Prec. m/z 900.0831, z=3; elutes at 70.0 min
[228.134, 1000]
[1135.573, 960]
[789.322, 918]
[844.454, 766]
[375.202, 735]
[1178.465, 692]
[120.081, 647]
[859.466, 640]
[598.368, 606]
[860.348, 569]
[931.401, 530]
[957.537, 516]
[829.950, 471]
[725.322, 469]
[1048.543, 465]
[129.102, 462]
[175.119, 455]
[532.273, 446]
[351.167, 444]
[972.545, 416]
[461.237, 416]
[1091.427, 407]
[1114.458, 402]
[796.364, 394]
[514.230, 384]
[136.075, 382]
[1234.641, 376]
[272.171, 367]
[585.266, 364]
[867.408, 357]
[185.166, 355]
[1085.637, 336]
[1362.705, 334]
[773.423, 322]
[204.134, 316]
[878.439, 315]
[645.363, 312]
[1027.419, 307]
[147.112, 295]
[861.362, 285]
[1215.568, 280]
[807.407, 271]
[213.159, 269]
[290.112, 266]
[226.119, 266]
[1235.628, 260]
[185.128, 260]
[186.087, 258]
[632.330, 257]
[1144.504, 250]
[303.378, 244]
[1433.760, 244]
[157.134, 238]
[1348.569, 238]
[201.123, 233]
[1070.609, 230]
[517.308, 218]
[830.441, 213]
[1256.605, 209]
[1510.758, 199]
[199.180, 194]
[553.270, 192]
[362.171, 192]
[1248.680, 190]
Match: LNFVDFATGSLGQGLSC[Carbamidomethyl]AAGM[Oxidation]AYM[Oxidation]GK, 0.99
Monoisotopic mass: 2697.2237 Da; Mass error: +1.4 ppm; Bond coverage: 14 of 25; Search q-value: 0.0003; Observed mass: 2697.227 Da; Residues whose order the peaks leave open: L1-N2, V4-A7, T8-Q13, G14-L15, G20-M21
Marked peaks: 147.112 [y1 +K], 204.134 [y2 +G], 351.167 [y3 +M[Oxidation]], 514.230 [y4 +Y], 585.266 [y5 +A], 789.322 [y7 +GM[Oxidation]], 860.348 [y8 +A], 931.401 [y9 +A], 1091.427 [y10 +C[Carbamidomethyl]], 1178.465 [y11 +S], 1348.569 [y13 +GL], 228.134 [b2 +LN], 375.202 [b3 +F], 807.407 [b7], 129.102 [y1-18], 725.322 [y7-64], 796.364 [y8-64], 1114.458 [y11-64], 362.171 [internal FVD], 120.081 [imm. F], 136.075 [imm. Y]

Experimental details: Enzymatic digestion was performed using trypsin. The method of fragmentation was HCD.